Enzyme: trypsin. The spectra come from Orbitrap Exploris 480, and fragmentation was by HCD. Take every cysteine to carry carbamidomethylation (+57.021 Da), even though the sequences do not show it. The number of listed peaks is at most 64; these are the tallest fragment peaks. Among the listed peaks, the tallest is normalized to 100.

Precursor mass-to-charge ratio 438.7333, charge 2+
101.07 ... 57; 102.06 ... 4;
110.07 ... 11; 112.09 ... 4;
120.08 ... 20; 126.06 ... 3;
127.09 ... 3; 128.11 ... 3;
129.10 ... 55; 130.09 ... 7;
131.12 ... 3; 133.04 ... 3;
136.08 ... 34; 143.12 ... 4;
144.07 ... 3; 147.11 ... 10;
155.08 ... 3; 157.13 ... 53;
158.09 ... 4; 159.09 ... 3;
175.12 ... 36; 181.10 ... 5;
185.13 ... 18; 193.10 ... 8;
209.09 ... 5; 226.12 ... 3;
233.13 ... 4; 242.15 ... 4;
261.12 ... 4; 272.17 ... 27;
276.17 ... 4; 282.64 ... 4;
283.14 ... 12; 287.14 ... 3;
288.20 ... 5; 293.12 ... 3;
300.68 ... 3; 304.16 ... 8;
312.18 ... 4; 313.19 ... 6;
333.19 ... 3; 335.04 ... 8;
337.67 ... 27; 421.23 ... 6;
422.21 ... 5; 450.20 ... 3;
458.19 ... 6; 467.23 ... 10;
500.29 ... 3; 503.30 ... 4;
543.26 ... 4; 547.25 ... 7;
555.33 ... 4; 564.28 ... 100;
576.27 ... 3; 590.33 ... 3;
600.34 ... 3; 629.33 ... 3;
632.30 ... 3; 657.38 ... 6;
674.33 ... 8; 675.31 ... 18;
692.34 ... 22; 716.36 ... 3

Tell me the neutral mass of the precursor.
Multiplying (m/z − 1.00728) by 2 gives a neutral mass of 875.452 Da.

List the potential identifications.
1) ALQPYER [0.98]

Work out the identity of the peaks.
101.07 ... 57 [imm. Q]; 102.06 ... 4 [imm. E];
110.07 ... 11 [unknown]; 112.09 ... 4 [imm. R-17];
120.08 ... 20 [unknown]; 126.06 ... 3 [unknown];
127.09 ... 3 [unknown]; 128.11 ... 3 [unknown];
129.10 ... 55 [unknown]; 130.09 ... 7 [unknown];
131.12 ... 3 [unknown]; 133.04 ... 3 [unknown];
136.08 ... 34 [imm. Y]; 143.12 ... 4 [unknown];
144.07 ... 3 [unknown]; 147.11 ... 10 [unknown];
155.08 ... 3 [unknown]; 157.13 ... 53 [a2];
158.09 ... 4 [y1-17]; 159.09 ... 3 [unknown];
175.12 ... 36 [y1]; 181.10 ... 5 [unknown];
185.13 ... 18 [b2]; 193.10 ... 8 [unknown];
209.09 ... 5 [unknown]; 226.12 ... 3 [int(QP)];
233.13 ... 4 [int(PY-28)]; 242.15 ... 4 [int(LQ)];
261.12 ... 4 [int(PY)]; 272.17 ... 27 [unknown];
276.17 ... 4 [unknown]; 282.64 ... 4 [y4^2];
283.14 ... 12 [unknown]; 287.14 ... 3 [y2-17];
288.20 ... 5 [unknown]; 293.12 ... 3 [int(YE)];
300.68 ... 3 [unknown]; 304.16 ... 8 [y2];
312.18 ... 4 [unknown]; 313.19 ... 6 [b3];
333.19 ... 3 [unknown]; 335.04 ... 8 [unknown];
337.67 ... 27 [y5-18^2]; 421.23 ... 6 [unknown];
422.21 ... 5 [unknown]; 450.20 ... 3 [y3-17];
458.19 ... 6 [unknown]; 467.23 ... 10 [y3];
500.29 ... 3 [unknown]; 503.30 ... 4 [unknown];
543.26 ... 4 [unknown]; 547.25 ... 7 [y4-17];
555.33 ... 4 [unknown]; 564.28 ... 100 [y4];
576.27 ... 3 [unknown]; 590.33 ... 3 [unknown];
600.34 ... 3 [unknown]; 629.33 ... 3 [unknown];
632.30 ... 3 [unknown]; 657.38 ... 6 [unknown];
674.33 ... 8 [y5-18]; 675.31 ... 18 [y5-17];
692.34 ... 22 [y5]; 716.36 ... 3 [unknown]

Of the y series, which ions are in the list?
y1, y2, y3, y4 and y5.

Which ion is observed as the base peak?
The signal at m/z 564.28 corresponds to y4, namely the last 4 residues (PYER), charge 1+.